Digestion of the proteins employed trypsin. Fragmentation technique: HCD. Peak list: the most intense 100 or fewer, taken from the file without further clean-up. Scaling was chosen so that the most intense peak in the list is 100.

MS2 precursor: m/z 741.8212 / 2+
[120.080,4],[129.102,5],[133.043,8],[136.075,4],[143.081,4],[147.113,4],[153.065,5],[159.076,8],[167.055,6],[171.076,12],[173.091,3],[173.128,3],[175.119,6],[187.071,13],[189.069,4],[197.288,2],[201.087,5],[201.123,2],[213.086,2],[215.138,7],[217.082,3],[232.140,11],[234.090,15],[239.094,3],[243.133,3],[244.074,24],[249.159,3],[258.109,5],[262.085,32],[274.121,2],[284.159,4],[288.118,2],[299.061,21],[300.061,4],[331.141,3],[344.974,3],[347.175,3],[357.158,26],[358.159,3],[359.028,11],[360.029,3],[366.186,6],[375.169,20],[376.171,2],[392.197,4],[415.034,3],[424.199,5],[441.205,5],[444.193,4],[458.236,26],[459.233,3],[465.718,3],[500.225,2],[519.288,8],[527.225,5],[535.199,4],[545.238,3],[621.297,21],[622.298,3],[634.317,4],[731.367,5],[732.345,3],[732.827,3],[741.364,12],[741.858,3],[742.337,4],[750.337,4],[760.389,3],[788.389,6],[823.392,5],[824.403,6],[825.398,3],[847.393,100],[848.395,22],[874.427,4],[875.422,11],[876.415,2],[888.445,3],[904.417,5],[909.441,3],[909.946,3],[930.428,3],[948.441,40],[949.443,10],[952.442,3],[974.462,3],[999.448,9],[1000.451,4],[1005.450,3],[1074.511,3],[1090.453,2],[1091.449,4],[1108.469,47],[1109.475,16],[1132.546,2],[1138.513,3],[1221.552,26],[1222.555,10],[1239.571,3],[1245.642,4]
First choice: C(+57.02)TLC(+57.02)TPEYPEGR
Conf.: 0.99
Calculated mass: 1481.6279 Da
Error: -0.0 ppm
Explained intensity: 65%
Observed mass: 1481.628 Da
Order taken from the database: C1-T2, P9-E10
Labelled peaks:
847.39: y7
1108.47: y9
948.44: y8
262.09: b2
357.16: b3-H2O
458.24: y4
1221.55: y10
244.07: b2-H2O
848.40: y7 isotope
621.30: y5
375.17: b3
1109.48: y9 isotope
234.09: a2
187.07: internal-EG
232.14: y2
949.44: y8 isotope
1222.56: y10 isotope
159.08: internal-EG-CO
133.04: a1
215.14: internal-TL
175.12: y1
441.21: y4-NH3
424.20: y7 2+
750.34: y6
136.08: imm Y
535.20: b4
1091.45: y9-NH3
465.72: y8-H2O 2+
347.18: a3
622.30: y5 isotope
358.16: b3-H2O isotope
930.43: y8-H2O
1090.45: y9-H2O
274.12: internal-LC(+57.02)
376.17: b3 isotope